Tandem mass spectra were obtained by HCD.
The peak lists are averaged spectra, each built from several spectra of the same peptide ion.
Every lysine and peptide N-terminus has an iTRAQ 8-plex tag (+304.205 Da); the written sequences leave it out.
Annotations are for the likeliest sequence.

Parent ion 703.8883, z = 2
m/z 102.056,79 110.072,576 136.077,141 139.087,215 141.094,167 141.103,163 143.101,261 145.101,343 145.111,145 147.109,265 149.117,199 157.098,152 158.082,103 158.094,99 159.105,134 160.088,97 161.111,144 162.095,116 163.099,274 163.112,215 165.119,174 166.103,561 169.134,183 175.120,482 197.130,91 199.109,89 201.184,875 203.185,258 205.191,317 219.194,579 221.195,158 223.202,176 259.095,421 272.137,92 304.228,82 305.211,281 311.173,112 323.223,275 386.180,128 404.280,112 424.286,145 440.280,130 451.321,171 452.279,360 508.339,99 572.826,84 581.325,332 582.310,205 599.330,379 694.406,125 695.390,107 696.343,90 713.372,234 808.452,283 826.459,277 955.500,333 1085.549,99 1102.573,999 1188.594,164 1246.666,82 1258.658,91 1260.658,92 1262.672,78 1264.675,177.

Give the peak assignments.
y1 +R 175.120 | y5 599.330 | y6 +N 713.372 | y7 +I 826.459 | y8 +E 955.500 | b1 +F 452.279 | b2 +E 581.325 | b3 +I 694.406 | b4 +N 808.452 | y1-NH3 158.094 | y2-NH3 272.137 | y3-NH3 386.180 | y5-NH3 582.310 | y6-NH3 696.343 | a1 424.286 | int. NPV 311.173 | Imm-E 102.056 | tag ion 305.211

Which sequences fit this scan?
FEINPVNNR (99%)

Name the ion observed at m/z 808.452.
m/z 808.452 is identified as b4, representing the first 4 residues (FEIN), charge 1+.